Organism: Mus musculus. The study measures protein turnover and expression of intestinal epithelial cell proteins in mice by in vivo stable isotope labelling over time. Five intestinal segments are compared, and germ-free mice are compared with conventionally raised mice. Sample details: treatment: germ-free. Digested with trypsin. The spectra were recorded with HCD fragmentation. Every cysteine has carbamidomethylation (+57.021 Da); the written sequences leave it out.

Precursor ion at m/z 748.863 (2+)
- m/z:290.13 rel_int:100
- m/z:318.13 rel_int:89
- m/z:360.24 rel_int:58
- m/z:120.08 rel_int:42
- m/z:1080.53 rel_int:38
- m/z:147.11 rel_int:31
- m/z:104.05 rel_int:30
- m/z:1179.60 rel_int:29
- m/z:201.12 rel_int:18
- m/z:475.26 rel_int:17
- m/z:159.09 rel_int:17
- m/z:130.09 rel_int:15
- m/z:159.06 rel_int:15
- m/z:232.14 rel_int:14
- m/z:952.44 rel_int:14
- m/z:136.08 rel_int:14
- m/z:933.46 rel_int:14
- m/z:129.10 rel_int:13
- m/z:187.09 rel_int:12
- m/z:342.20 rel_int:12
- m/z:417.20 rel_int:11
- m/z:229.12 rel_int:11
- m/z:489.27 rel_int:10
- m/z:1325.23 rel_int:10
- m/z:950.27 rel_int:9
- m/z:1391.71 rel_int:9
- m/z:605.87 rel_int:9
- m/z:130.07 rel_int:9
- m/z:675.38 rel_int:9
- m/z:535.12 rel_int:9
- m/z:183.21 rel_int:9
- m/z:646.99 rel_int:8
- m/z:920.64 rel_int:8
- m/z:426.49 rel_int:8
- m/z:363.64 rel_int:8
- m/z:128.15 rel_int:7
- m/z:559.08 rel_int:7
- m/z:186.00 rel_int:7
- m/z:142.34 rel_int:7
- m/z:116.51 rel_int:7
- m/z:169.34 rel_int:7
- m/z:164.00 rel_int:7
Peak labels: y1 +K (147.11), y3 +GR (360.24), y4 +N(+0.98) (475.26), y6 +TV (675.38), y8 +EE (933.46), y9 +F (1080.53), y10 +V (1179.60), b2 +MW (318.13), b3 +V (417.20), y1-H2O (129.10), y1-NH3 (130.09), a2 (290.13), internal TV (201.12), immonium M (104.05), immonium F (120.08), immonium W (159.09)
Best match: MWVFEETVN(+0.98)GRK [near certain]
Molecular formula: C67H101N17O20S; Theoretical neutral mass: 1495.7130 Da; Backbone bonds with an ion: 7 of 11; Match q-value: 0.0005; Protein's organism: Mus musculus; Neutral mass: 1495.711 Da; Order not fixed by the main ion series: M1-W2, T7-V8, G10-R11